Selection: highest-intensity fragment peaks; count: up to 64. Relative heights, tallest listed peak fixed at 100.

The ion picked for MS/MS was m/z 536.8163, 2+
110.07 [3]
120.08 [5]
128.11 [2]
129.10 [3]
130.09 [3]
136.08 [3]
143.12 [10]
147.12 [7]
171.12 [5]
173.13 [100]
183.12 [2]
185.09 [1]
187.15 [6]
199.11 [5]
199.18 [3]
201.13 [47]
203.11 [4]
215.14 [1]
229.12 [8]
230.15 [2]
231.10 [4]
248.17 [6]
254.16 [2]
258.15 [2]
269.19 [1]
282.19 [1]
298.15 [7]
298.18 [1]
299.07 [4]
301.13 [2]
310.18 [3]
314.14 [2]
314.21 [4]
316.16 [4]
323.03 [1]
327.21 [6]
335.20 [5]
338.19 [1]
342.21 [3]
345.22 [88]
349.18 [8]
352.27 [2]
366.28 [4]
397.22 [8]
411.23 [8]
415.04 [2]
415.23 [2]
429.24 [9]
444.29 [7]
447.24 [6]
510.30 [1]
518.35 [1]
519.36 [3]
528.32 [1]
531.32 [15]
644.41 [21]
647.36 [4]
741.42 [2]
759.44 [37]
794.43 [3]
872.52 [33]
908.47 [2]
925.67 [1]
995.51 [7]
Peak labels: y1-H2O at 129.10, y1-NH3 at 130.09, y1 at 147.12, internal-PT-CO at 171.12, a2 at 173.13, b2-H2O at 183.12, internal-PT at 199.11, b2 at 201.13, internal-LD at 229.12, y2-H2O at 230.15, y2 at 248.17, internal-DIS-H2O at 298.15, internal-VPT at 298.18, b3 at 314.21, internal-DIS at 316.16, y3-H2O at 327.21, internal-LLD at 342.21, y3 at 345.22, b4-H2O at 411.23, internal-DISV at 415.23, b4 at 429.24, y4 at 444.29, p-NH3(2+) at 528.32, y5 at 531.32, y6 at 644.41, y7-H2O at 741.42, y7 at 759.44, y8 at 872.52
Suggested sequence: SLLDISVPTK (0.99)
Modifications: none | Molecular formula: C48H85N11O16 | Theoretical neutral mass: 1071.6176 Da | Precursor error: +0.4 ppm | Matched intensity: 78% | Backbone bonds with an ion: 8 of 9 | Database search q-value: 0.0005 | Protein match: Translocon-associated protein subunit delta (Tapdelta, Q7KLX3) | Protein's organism: Drosophila melanogaster | Precursor neutral mass: 1071.618 Da

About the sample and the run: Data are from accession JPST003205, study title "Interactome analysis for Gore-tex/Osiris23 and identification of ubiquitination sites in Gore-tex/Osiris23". This one is from Drosophila melanogaster. The sample: strain: Schneider 2 (S2) cells; material: cultured cells; medium: Sf-900II serum-free medium. Enzyme used for proteolysis: trypsin.